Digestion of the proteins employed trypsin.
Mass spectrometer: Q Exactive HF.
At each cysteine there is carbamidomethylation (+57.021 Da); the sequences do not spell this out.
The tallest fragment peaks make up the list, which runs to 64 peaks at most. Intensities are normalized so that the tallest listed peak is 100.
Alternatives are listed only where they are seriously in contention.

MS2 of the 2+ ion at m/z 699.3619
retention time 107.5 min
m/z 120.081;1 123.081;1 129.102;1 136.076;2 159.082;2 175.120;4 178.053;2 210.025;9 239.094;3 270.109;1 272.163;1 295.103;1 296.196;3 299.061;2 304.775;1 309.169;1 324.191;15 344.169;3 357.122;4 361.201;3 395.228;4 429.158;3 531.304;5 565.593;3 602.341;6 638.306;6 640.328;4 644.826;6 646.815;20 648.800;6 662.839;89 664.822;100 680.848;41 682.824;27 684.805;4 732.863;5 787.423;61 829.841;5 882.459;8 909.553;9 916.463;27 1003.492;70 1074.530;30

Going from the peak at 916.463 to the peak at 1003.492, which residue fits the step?
That is a gap of 87.029, so it matches serine (S) (residue mass 87.032).

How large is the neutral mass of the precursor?
1396.709 Da, where the mass equals 2 times (m/z − 1.00728).

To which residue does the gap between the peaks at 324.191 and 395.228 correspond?
Gap: 71.037 | Match: alanine (A) | Residue mass: 71.037

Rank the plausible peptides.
{"[Gln->pyro-Glu]-QVIASEGQAGLWR": "confident"}

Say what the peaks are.
175.120: y1
361.201: y2
531.304: y4
602.341: y5
787.423: y7
916.463: y8
1003.492: y9
1074.530: y10
324.191: b3
395.228: b4
344.169: y2-17
296.196: a3

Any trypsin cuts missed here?
The peptide contains none.

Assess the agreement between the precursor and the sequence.
Using the theoretical m/z of 699.3622, one obtains an error of -0.5 ppm.

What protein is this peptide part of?
Envelope protein (LIP-36G2, O24451), residues 295 to 307.

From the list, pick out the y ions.
y1, y2, y4, y5, y7, y8, y9 and y10.